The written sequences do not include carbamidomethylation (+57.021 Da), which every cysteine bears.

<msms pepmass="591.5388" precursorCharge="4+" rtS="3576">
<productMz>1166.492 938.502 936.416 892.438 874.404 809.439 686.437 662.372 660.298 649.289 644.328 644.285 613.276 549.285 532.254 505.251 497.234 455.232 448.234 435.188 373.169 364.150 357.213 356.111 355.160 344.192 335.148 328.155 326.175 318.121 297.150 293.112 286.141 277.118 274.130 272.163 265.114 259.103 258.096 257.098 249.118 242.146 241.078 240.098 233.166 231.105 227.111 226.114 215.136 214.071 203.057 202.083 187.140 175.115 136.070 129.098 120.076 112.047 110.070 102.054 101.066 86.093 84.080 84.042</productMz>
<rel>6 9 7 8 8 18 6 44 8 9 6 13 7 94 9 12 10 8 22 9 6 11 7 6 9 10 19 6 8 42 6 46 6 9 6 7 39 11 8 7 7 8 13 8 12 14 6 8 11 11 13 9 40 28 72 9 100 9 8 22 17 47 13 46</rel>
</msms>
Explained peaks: 84.042 is E-H2O immonium; 84.080 is K-NH3 immonium; 102.054 is E immonium; 175.115 is y(1); 265.114 is a(2); 293.112 is b(2); 318.121 is y(2)-NH3; 335.148 is y(2); 355.160 is internal KDE-H2O; 364.150 is b(3); 373.169 is internal KDE; 435.188 is b(4); 448.234 is y(3); 532.254 is y(4)-NH3; 549.285 is y(4); 649.289 is b(11)++; 660.298 is b(6)-H2O; 662.372 is y(5); 809.439 is y(6); 892.438 is y(14)-NH3++; 936.416 is b(8); 938.502 is y(7); 1166.492 is b(10)-H2O
Putative IDs:
- YEAAKDEEFTLQEFLTICR (prob. 99%)
Molecular formula: C105H159N25O35S | Explained intensity: 47% | Precursor neutral mass: 2362.126 Da

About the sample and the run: Phosphoproteomic-style LC-MS/MS runs of what is probably Klebsiella pneumoniae, with peptides enriched by hydroxy acid-modified metal oxide chromatography (HAMMOC). Runs include enriched samples, a precipitate fraction and a magA-labelled sample set, each in duplicate. Protein digestion was performed with trypsin.